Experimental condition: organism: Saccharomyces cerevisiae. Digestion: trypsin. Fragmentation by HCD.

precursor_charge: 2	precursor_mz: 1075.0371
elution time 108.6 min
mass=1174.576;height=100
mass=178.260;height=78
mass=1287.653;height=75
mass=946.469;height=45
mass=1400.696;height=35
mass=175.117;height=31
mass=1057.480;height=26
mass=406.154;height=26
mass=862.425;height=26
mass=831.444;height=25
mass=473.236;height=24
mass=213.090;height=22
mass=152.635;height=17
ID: ETLFEELLVEDQTLAQDR
Estimated probability: 90%
Modifications: none
Formula: C93H149N23O35
Precursor error: +0.5 ppm
Bond coverage: 5 of 17
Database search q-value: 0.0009
Neutral mass: 2148.060 Da
Residues whose order the peaks leave open: E1-L7, V9-E10, Q12-D17
What each peak is: 1174.576: y10, 1287.653: y11, 946.469: y8, 175.117: y1, 1057.480: y9-H2O, 862.425: b7, 831.444: y7, 473.236: b4-H2O, 213.090: b2-H2O